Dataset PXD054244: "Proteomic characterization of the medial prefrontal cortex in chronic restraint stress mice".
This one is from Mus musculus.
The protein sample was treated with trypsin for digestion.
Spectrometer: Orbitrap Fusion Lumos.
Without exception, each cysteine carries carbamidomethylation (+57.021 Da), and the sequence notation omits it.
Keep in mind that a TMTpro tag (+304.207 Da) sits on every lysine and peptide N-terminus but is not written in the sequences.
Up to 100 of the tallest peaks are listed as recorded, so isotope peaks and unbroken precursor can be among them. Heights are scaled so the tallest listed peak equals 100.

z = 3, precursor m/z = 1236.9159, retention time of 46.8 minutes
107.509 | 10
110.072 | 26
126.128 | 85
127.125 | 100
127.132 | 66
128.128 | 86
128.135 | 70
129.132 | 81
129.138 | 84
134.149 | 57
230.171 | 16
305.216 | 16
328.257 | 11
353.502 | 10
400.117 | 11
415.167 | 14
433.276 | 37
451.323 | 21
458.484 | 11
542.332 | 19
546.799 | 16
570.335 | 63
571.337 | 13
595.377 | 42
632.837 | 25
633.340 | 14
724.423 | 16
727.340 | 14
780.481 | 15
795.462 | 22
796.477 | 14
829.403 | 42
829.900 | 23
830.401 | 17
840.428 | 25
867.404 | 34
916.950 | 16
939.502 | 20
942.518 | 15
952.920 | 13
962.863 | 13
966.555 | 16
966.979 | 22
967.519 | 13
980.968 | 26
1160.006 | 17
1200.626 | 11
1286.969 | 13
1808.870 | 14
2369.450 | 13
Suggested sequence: QHPLADGSATMEDMNEYSNIEEFAEGSK
Match confidence: 90%
Other possibilities: n/a
Mods: only the fixed ones
Elemental formula: C145[13C]14H244N36[15N]4O57S2
Calculated monoisotopic mass: 3707.7217 Da
Error: +1.1 ppm
Intensity explained: 76%
Bonds covered: 11 of 27
Observed mass: 3707.726 Da
Peak labels:
451.323,y1
595.377,y3
724.423,y4
795.462,y5
942.518,y6
1200.626,y8
433.276,b1
570.335,b2
780.481,b4
966.555,b6
829.403,b13(2+)
546.799,b8-H2O(2+)
632.837,b10-H2O(2+)
542.332,a2
110.072,H immonium
305.216,whole tag
126.128,tag reporter
127.125,tag reporter
127.132,tag reporter
128.128,tag reporter
128.135,tag reporter
129.132,tag reporter
129.138,tag reporter
134.149,tag reporter
571.337,b2+i
633.340,b10-H2O(2+)+i
829.900,b13(2+)+i
830.401,b13(2+)+2i